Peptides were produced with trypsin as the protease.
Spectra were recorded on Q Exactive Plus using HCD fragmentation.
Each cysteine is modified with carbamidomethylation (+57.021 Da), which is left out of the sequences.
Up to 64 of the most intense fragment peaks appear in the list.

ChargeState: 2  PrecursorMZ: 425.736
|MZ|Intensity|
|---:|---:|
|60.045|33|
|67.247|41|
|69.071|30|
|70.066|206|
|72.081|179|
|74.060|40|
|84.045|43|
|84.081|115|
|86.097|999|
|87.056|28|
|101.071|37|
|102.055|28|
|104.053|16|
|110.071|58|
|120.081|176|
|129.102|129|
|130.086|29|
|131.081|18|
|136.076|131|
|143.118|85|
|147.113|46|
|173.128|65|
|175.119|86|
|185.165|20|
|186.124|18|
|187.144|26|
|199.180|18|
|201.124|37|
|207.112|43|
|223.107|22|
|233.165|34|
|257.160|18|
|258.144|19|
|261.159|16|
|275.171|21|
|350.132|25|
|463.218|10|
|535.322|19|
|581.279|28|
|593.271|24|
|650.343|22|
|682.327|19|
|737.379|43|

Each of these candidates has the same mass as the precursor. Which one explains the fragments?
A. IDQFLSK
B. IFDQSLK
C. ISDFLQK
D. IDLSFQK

Result: C, ISDFLQK. b and y ion matches: 2 for A, 3 for B, 7 for C and 3 for D.

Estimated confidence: 0.99
Explained peaks: 60.045 imm(S); 84.045 imm(Q-NH3); 84.081 imm(K-NH3); 86.097 imm(L/I); 101.071 imm(Q); 120.081 imm(F); 129.102 y1-H2O; 130.086 y1-NH3; 147.113 y1; 173.128 a2; 201.124 b2; 233.165 int(FL-CO); 257.160 y2-H2O; 258.144 y2-NH3; 261.159 int(FL); 275.171 y2; 350.132 int(SDF); 463.218 b4; 535.322 y4; 650.343 y5; 737.379 y6